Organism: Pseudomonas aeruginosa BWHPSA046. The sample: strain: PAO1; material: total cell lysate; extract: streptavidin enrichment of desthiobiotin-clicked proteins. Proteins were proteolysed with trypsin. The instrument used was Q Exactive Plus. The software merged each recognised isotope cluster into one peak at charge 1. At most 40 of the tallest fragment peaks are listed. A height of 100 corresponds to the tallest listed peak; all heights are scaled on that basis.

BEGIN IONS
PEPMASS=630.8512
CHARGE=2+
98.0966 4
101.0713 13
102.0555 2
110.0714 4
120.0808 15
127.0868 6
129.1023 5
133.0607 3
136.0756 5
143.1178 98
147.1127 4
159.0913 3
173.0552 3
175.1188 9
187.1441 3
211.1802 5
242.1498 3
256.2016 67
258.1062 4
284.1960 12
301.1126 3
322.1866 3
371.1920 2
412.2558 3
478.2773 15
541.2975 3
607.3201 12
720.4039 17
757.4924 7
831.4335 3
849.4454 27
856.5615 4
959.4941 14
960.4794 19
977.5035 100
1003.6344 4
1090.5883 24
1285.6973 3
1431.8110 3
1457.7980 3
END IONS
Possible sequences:
  [Carbamidomethyl]-IIQELEGVFR (0.75)
Peak labels: 175.1188 y1 | 322.1866 y2 | 478.2773 y4 | 607.3201 y5 | 720.4039 y6 | 849.4454 y7 | 977.5035 y8 | 1090.5883 y9 | 284.1960 b2 | 412.2558 b3 | 541.2975 b4 | 831.4335 y7-H2O | 959.4941 y8-H2O | 960.4794 y8-NH3 | 143.1178 a1 | 256.2016 a2 | 242.1498 internal-IQ | 258.1062 internal-QE | 371.1920 internal-IQE | 101.0713 imm. Q | 102.0555 imm. E | 120.0808 imm. F